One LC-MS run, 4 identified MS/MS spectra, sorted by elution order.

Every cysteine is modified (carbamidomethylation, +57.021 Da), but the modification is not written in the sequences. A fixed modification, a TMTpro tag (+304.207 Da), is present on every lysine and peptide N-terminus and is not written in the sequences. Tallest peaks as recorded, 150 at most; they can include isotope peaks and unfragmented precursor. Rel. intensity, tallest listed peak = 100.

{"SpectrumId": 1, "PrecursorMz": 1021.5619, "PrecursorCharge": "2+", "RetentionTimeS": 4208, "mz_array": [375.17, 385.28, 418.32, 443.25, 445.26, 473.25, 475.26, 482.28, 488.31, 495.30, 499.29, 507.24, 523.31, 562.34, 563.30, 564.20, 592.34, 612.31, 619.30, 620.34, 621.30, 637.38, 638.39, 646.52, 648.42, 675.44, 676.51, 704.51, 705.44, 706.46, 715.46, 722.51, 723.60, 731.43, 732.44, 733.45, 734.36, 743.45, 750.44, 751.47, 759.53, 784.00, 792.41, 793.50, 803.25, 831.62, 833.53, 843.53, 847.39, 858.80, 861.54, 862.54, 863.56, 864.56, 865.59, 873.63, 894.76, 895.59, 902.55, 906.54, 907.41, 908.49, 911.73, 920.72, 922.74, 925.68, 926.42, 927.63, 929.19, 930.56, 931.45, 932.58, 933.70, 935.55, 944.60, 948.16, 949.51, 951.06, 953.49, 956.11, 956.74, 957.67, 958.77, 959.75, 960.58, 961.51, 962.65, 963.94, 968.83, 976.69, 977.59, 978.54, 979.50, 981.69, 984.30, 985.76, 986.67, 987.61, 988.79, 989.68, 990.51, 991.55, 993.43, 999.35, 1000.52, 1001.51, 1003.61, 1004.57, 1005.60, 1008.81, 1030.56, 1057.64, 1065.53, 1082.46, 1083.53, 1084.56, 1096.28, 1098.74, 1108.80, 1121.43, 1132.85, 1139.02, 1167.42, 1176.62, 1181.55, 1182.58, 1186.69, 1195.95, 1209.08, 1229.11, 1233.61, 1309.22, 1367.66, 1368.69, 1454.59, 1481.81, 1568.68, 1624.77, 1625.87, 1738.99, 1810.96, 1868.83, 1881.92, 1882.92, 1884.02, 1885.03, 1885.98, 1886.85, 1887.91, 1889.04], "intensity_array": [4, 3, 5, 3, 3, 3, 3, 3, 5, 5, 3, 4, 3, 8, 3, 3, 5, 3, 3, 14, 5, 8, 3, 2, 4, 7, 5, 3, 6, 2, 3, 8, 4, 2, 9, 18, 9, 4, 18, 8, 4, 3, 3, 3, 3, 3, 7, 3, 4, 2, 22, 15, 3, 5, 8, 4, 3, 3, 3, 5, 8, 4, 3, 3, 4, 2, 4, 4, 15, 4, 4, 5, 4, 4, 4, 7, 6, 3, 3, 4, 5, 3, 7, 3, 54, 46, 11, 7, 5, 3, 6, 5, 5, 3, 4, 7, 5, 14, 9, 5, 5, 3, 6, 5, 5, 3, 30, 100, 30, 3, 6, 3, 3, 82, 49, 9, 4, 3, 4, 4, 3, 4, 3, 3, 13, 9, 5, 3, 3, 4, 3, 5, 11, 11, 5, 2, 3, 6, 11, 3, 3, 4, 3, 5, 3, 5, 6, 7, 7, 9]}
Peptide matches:
* LGSLWVPGGQGGSGNPVR (good, 90%)
PTMs: only the fixed ones
Theoretical neutral mass: 2041.1030 Da
Mass error: +3.1 ppm
Explained intensity: 29%
Backbone bonds with an ion: 8 of 17
Organism: Homo sapiens
Fragment matches:
418.32: b1
475.26: b2
562.34: b3
563.30: b3 isotope
612.31: y6-NH3
675.44: b4
743.45: y8
833.53: a5
843.53: b5-H2O
861.54: b5
862.54: b5 isotope
932.58: a6
960.58: b6
1057.64: b7
1065.53: y12-NH3
1082.46: y12
1083.53: y12 isotope
1181.55: y13
1182.58: y13 isotope
1367.66: y14
1368.69: y14 isotope
1624.77: y17

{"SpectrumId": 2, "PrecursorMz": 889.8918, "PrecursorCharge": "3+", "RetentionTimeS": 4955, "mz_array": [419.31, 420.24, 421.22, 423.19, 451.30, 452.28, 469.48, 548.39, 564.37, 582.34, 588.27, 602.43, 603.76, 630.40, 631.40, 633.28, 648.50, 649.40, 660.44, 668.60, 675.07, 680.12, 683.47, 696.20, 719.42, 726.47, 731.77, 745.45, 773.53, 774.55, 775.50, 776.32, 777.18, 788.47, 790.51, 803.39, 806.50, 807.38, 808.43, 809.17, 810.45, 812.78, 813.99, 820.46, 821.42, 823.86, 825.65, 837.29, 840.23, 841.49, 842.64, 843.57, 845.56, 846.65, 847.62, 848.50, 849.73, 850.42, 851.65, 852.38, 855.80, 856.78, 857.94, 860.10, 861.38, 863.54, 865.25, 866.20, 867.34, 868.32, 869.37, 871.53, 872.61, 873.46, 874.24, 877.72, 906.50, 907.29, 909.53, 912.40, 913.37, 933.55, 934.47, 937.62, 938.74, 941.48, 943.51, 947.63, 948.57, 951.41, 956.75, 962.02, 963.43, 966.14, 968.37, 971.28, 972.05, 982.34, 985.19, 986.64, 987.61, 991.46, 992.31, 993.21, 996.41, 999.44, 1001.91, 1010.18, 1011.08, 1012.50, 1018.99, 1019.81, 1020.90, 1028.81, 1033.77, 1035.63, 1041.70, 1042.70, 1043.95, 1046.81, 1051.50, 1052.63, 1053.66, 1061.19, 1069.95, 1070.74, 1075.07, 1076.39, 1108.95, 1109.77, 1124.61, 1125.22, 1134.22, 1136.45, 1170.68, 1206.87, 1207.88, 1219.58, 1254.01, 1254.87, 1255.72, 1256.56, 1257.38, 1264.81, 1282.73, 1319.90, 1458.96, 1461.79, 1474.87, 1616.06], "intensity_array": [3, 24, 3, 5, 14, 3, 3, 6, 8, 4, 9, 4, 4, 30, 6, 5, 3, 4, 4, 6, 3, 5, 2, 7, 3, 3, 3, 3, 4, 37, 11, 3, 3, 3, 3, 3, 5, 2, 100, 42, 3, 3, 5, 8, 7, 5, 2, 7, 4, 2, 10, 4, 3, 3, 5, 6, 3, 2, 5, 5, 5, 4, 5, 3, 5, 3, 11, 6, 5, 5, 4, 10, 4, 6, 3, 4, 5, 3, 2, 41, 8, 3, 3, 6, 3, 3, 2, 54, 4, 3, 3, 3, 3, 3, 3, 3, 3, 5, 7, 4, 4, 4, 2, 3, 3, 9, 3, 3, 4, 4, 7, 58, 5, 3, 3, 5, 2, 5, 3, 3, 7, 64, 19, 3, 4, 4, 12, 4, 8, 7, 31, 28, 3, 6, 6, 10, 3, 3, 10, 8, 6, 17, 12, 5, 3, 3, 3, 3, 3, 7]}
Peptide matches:
* DPLPPLDPQAIKPILK (firm, 99%)
PTMs: only the fixed ones
Theoretical neutral mass: 2666.6556 Da
Mass error: -0.8 ppm
Explained intensity: 41%
Backbone bonds with an ion: 9 of 15
Organism: Homo sapiens
Fragment matches:
420.24: b1
421.22: b1 isotope
451.30: y1
452.28: y1 isotope
564.37: y2
602.43: a3
630.40: b3
631.40: b3 isotope
774.55: y4
775.50: y4 isotope
806.50: b5-H2O
807.38: b5-H2O isotope
808.43: y9++
937.62: b6
938.74: b6 isotope
947.63: b12++
1019.81: y13++
1052.63: b7 or b14++
1124.61: y15++
1206.87: y5
1207.88: y5 isotope
1319.90: y6
1461.79: b11
1616.06: y9

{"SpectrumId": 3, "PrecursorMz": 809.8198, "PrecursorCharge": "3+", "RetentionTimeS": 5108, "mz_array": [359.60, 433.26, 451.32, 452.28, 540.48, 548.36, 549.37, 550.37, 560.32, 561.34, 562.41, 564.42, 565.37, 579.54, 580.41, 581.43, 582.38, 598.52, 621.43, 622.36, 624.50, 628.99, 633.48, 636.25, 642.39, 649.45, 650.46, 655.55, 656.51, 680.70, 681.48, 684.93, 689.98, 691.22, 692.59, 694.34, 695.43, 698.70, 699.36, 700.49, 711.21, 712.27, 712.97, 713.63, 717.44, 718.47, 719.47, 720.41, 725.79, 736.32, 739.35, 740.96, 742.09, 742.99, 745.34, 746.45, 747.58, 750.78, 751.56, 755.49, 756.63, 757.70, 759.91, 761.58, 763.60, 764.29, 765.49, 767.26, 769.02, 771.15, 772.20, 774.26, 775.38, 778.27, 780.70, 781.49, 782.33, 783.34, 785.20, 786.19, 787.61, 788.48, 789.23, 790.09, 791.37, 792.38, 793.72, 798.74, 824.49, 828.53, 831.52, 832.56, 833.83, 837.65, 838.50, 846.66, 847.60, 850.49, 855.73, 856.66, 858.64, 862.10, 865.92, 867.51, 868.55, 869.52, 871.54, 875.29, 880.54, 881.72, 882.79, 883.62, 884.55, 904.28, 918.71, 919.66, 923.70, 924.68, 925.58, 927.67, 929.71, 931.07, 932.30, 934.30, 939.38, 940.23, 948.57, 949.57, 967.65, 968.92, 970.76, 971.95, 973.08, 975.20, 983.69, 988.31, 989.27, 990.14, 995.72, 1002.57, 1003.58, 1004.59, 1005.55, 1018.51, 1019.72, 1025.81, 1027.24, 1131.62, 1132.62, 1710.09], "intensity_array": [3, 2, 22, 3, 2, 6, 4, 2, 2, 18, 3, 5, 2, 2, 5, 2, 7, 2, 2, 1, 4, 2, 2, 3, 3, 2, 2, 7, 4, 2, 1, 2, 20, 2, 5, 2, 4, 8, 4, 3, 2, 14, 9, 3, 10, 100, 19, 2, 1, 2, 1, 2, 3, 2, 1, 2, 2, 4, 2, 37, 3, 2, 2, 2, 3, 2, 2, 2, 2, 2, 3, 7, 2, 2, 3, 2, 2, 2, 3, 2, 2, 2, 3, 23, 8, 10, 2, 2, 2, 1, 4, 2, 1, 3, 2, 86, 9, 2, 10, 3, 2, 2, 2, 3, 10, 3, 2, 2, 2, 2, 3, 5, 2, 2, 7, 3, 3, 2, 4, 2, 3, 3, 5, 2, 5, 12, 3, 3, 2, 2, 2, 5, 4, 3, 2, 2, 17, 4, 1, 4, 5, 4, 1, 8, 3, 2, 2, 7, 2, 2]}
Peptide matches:
* QQPPLGPSSSLLSLPGLK (firm, 99%)
PTMs: only the fixed ones
Theoretical neutral mass: 2426.4394 Da
Mass error: -0.7 ppm
Explained intensity: 51%
Backbone bonds with an ion: 11 of 17
Organism: Homo sapiens
Fragment matches:
451.32: y1
452.28: y1 isotope
561.34: b2
562.41: b2 isotope
564.42: y2
565.37: y2 isotope
621.43: y3
642.39: b10++
689.98: b11-H2O++
698.70: b11++
718.47: y4
719.47: y4 isotope
755.49: b4 or b12++
790.09: b13-H2O++
831.52: y5
832.56: y5 isotope
846.66: b14-H2O++
855.73: b14++
868.55: b5
869.52: b5 isotope
918.71: y6
919.66: y6 isotope
925.58: b6
989.27: b17++ or y17-H2O++

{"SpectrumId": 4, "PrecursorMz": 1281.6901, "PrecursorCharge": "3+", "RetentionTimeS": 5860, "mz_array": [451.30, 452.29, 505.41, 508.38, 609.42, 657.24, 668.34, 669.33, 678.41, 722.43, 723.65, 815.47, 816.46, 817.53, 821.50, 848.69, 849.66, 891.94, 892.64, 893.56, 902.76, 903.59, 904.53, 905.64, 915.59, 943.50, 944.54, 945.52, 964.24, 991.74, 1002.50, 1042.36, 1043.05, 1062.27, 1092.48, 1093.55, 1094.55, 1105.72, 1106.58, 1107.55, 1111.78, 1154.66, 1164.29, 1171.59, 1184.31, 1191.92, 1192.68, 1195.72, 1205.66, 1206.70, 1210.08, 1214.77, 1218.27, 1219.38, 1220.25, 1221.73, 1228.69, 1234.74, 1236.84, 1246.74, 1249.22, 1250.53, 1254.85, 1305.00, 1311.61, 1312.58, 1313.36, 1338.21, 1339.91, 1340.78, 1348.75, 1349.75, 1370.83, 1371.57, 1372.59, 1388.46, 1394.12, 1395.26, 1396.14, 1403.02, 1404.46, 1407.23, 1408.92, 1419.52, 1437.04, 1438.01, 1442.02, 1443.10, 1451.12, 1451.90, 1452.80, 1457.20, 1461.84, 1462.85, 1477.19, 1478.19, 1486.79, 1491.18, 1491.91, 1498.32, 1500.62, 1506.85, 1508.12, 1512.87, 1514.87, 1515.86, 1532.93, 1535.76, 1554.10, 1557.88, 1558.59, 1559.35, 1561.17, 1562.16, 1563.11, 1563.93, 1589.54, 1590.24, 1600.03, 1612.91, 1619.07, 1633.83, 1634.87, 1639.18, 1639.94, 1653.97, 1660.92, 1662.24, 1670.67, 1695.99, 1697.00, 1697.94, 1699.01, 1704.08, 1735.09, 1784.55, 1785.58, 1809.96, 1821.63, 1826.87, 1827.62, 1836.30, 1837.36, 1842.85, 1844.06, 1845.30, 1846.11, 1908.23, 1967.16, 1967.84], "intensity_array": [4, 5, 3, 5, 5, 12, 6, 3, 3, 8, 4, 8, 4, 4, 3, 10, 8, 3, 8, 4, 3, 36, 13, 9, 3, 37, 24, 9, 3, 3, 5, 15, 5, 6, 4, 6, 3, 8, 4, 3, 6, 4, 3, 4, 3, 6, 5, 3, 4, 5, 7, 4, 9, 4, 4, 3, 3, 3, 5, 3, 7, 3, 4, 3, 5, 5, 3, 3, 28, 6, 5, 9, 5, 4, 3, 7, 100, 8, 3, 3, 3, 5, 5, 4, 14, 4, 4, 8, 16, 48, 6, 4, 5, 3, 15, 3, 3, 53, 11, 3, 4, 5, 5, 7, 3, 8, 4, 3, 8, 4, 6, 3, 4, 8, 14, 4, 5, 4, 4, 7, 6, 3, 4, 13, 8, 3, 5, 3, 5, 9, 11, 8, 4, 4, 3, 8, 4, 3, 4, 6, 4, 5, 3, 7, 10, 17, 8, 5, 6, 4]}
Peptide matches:
* SIYFQPPSFYVSAQDLPHIENGGVAVLTGK (firm, 99%)
PTMs: only the fixed ones
Theoretical neutral mass: 3842.0540 Da
Mass error: -1.4 ppm
Explained intensity: 17%
Backbone bonds with an ion: 15 of 29
Organism: Homo sapiens
Fragment matches:
451.30: y1
505.41: b2
508.38: y2
609.42: y3
668.34: b3
669.33: b3 isotope
722.43: y4
815.47: b4
816.46: b4 isotope
821.50: y5
848.69: y14++
892.64: y6
893.56: y6 isotope
943.50: b5
944.54: b5 isotope
991.74: y7
1348.75: y11
1451.12: y25++
1461.84: y12
1462.85: y12 isotope
1633.83: b11
1695.99: y14
1697.00: b29++

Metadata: The sample was prepared from Homo sapiens. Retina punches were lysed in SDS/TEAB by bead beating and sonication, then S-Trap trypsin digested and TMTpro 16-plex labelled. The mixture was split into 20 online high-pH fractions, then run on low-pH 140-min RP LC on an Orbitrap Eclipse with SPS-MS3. Conditions of this sample: material: retina (macular punch inferior to fovea); mixed in multiplex: post-mortem interval 12 h and 18 h, 7 donors; fraction: high pH fraction 33% acetonitrile. Proteolysis was carried out with trypsin. The measurements used Orbitrap Eclipse as the mass spectrometer and CID for fragmentation. Fragment tolerance: 0.5 m/z.